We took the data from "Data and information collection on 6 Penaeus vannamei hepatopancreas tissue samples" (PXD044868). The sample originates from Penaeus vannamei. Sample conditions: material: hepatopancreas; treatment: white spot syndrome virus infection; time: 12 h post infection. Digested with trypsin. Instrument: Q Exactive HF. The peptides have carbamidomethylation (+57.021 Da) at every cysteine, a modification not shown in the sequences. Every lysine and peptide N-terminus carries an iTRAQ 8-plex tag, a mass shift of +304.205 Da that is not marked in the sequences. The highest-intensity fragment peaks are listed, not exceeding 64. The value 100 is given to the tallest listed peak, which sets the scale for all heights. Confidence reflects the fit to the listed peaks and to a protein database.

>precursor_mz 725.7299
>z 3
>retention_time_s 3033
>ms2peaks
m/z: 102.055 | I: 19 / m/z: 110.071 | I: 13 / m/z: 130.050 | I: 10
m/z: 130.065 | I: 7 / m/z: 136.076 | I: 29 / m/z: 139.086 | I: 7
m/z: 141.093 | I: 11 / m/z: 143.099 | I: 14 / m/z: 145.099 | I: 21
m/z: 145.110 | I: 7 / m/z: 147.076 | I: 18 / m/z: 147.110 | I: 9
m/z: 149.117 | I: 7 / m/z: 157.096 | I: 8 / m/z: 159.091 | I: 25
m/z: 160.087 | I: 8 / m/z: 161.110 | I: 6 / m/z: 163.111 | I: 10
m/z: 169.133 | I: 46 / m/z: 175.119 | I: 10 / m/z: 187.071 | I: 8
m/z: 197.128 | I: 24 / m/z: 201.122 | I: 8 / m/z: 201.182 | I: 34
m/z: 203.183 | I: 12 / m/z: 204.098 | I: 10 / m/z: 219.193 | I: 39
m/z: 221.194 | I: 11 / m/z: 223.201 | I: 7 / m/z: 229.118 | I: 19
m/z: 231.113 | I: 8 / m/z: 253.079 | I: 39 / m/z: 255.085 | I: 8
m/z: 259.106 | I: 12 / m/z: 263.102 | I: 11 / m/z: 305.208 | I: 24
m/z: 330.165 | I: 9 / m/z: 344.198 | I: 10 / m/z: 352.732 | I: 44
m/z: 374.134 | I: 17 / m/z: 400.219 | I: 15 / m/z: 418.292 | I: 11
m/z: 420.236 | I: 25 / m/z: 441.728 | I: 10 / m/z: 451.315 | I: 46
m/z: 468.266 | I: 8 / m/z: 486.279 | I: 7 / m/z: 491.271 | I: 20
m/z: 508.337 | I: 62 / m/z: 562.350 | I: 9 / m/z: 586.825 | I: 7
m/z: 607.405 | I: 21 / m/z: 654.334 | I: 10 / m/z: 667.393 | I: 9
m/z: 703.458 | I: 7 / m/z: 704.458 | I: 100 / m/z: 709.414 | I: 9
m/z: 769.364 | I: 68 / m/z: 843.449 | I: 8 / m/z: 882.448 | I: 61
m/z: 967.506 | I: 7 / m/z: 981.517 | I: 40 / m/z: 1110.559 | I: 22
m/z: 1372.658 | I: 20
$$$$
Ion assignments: 451.315 [y1] | 508.337 [y2] | 607.405 [y3] | 704.458 [y4] | 352.732 [y4^2+] | 420.236 [b1] | 491.271 [b2] | 654.334 [b3] | 769.364 [b4] | 882.448 [b5] | 981.517 [b6] | 1110.559 [b7] | 1372.658 [b9] | 157.096 [VG internal] | 169.133 [VP-CO internal] | 197.128 [VP internal] | 201.122 [DL-CO internal] | 229.118 [DL internal] | 263.102 [FD internal] | 102.055 [immonium E] | 136.076 [immonium Y]
Candidate: DAYDLVEFDVPVGK (confidence 99%)
PTMs: only the fixed ones
Chemical formula: C86[13C]14H155N21[15N]2O30
Calculated mass: 2174.1721 Da
Mass error: -1.9 ppm
Intensity explained: 57%
Bond coverage: 12 of 13
Protein: Complex I-49kD (C7M84_003108, A0A3R7QGI7)
Position in protein: 314-327
Taxon: Penaeus vannamei
Observed mass: 2174.168 Da
Cleavage: one end was not made by the enzyme
Residues whose order the peaks leave open: F8-D9